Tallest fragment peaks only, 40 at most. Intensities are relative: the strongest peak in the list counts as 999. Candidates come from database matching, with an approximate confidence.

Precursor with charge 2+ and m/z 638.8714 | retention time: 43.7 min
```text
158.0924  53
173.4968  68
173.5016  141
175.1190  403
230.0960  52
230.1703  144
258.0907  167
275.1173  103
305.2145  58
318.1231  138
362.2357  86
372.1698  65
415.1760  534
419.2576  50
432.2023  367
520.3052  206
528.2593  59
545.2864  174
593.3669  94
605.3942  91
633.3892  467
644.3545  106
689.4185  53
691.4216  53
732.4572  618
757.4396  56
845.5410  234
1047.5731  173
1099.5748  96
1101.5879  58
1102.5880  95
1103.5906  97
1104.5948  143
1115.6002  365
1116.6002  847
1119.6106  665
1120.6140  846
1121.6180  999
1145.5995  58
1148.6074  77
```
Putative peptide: [TMTpro]-GGTIVLPC[Carbamidomethyl]R, 99%
Mods: a TMTpro tag on the N-terminus and carbamidomethylation on C8 | Theoretical neutral mass: 1275.7294 Da | Share of listed intensity explained: 40% | Measured neutral mass: 1275.728 Da | Order taken from the database: P7-C8
Marked peaks: 158.0924 [y1-17], 175.1190 [y1], 305.2145 [intact tag], 318.1231 [y2-17], 362.2357 [b1], 415.1760 [y3-17], 419.2576 [b2], 432.2023 [y3], 520.3052 [b3], 528.2593 [y4-17], 545.2864 [y4], 605.3942 [a4], 633.3892 [b4], 644.3545 [y5], 732.4572 [b5], 757.4396 [y6], 845.5410 [b6]

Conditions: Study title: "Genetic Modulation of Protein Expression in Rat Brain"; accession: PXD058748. The sample is from Rattus norvegicus. The protease here was trypsin. Peptides were fragmented with HCD and the spectra were recorded on Orbitrap Fusion.